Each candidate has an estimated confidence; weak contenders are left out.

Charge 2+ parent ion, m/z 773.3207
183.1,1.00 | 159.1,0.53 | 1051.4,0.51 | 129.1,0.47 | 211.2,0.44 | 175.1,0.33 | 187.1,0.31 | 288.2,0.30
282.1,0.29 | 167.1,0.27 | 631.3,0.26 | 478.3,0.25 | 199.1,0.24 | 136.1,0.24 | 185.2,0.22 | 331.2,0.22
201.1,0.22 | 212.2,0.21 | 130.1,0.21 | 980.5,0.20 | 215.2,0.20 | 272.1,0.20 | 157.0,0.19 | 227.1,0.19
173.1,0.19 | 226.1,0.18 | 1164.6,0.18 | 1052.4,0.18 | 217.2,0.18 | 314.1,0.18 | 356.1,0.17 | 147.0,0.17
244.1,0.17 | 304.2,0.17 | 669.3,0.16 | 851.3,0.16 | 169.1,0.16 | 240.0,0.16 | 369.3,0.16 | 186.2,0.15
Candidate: SVPLAEEEDFDS[+79.9663]K
Assignment confidence: high, 99%
Calculated mass: 1544.6284 Da | Precursor error: -1.0 ppm | From protein: Tau-tubulin kinase 1 (Ttbk1, Q6PCN3) | Position in protein: 530-542 | Organism: Mus musculus
Annotated peaks: 147.0 (y1); 314.1 (y2); 187.1 (b2); 129.1 (y1-18); 331.2 (y3-98); 478.3 (y4-98); 851.3 (y7-98); 980.5 (y8-98); 1051.4 (y9-98); 1164.6 (y10-98); 631.3 (y11-98^2+); 169.1 (b2-18); 159.1 (a2); 369.3 (a4); 1052.4 (y9-98 M+1)

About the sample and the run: This one is from Mus musculus. Acquisition was done on Orbitrap Fusion Lumos. Fragment masses are of low resolution, good to about 0.5 m/z.